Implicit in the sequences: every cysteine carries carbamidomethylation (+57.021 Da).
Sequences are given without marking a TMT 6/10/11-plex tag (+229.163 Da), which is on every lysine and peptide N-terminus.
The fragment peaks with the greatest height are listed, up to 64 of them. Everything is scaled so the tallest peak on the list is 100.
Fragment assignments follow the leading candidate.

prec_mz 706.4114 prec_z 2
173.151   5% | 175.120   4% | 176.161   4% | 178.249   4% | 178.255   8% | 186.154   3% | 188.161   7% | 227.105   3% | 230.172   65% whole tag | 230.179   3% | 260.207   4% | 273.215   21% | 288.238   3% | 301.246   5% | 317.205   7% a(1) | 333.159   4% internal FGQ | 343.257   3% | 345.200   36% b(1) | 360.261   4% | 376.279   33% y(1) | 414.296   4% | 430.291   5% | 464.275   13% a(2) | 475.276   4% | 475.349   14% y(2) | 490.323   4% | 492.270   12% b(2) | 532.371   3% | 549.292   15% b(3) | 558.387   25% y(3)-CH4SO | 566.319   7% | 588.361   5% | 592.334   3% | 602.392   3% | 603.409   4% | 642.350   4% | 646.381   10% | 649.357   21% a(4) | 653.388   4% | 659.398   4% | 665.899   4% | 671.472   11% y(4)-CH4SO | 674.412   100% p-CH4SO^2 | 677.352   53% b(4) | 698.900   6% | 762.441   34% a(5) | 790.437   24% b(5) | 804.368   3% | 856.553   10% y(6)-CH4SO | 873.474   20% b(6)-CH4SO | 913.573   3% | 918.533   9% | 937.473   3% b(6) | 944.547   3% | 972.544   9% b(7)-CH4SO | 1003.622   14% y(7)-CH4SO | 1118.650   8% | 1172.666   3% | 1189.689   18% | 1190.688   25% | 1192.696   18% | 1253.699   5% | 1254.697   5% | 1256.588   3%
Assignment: DFGQIM(ox)VK
Probability correct: 0.99
Modifications: oxidation on M6; Mass error: +9.6 ppm; Matched intensity: 67%; Bond coverage: 7 of 7; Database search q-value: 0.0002; Protein: Acriflavin resistance protein (Dhaf_3232, B8G1J8); Residues: 612-619; Neutral mass: 1410.808 Da

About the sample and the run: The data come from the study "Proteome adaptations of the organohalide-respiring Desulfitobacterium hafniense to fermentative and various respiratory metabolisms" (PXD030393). Derived from Desulfitobacterium hafniense DCB-2. The sample: strain: DCB-2; material: cells; extract: OFF-Gel peptide fraction; fraction: 07. The proteins had been digested by trypsin. The peptide ions were fragmented by HCD; the mass spectrometer was Orbitrap Fusion Lumos.